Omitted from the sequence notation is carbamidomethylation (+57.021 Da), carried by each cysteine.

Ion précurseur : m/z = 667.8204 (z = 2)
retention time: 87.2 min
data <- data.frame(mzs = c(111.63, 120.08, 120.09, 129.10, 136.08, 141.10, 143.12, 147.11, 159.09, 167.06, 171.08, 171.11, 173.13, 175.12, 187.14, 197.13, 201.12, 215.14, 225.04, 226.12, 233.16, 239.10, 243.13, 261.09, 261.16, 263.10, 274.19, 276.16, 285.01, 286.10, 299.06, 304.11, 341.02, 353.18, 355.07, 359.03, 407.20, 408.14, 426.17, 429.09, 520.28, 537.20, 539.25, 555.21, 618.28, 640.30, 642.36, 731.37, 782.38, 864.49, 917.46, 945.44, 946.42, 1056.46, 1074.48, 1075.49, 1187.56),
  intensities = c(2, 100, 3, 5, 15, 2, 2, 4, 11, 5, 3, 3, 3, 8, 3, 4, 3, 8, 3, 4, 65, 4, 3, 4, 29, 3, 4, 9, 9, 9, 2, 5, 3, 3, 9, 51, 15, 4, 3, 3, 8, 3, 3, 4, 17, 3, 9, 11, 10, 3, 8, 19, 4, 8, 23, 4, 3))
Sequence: FLEYDFLMEK
Certainty: near certain
PTMs: none
Calculated monoisotopic mass: 1333.6264 Da
Mass error: -0.1 ppm
Bond coverage: 8 of 9
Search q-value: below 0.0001
Source protein: HP domain-containing protein (LOC101259383, A0A3Q7EWB6)
Location: 684-693
Taxon: Solanum lycopersicum
Order not fixed by the main ion series: D5-F6
Peak labels: 147.11 (y1+); 276.16 (y2+); 407.20 (y3+); 520.28 (y4+); 782.38 (y6+); 945.44 (y7+); 1074.48 (y8+); 1187.56 (y9+); 261.16 (b2+); 129.10 (y1-H2O+); 1056.46 (y8-H2O+); 233.16 (a2+); 215.14 (int. LE-CO); 243.13 (int. LE); 261.09 (int. ME); 263.10 (int. DF); 426.17 (int. YDF); 539.25 (int. YDFL); 555.21 (int. EYDF); 120.08 (immonium F); 136.08 (immonium Y)

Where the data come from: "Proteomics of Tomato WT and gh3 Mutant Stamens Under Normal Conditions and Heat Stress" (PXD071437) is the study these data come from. Sample species: Solanum lycopersicum. Conditions of this sample: strain: Micro-Tom; material: stamens from 10 mm floral buds. Enzyme: trypsin. Note that the instrument was Q Exactive.